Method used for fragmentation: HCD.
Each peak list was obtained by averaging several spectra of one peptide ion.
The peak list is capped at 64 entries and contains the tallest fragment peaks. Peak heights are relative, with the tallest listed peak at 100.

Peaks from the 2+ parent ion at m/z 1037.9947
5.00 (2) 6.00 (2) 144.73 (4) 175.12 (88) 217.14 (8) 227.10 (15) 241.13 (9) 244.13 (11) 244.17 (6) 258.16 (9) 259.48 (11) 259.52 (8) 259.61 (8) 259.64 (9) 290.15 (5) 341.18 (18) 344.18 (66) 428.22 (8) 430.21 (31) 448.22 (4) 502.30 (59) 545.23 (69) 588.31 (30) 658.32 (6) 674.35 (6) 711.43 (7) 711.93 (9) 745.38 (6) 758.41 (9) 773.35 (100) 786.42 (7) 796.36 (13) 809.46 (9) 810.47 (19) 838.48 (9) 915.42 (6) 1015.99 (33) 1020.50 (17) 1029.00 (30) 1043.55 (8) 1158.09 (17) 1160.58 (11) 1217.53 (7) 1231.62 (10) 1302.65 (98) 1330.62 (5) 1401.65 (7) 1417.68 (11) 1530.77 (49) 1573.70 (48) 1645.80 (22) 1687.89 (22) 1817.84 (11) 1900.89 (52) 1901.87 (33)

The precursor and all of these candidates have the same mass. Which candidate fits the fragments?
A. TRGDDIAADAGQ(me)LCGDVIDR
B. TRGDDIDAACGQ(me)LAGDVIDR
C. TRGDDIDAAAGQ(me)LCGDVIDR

B (TRGDDIDAACGQ(me)LAGDVIDR).

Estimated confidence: 99%
Fragment annotation: 175.12 y1, 290.15 y2, 502.30 y4, 674.35 y6, 745.38 y7, 1160.58 y11, 1231.62 y12, 1302.65 y13, 1417.68 y14, 1530.77 y15, 1645.80 y16, 1817.84 y18, 258.16 b2, 430.21 b4, 545.23 b5, 658.32 b6, 773.35 b7, 915.42 b9, 1217.53 b12, 1330.62 b13, 1401.65 b14, 1573.70 b16, 1900.89 b19, 241.13 b2-NH3, 1029.00 precursor-H2O^2, 1901.87 b19 M+1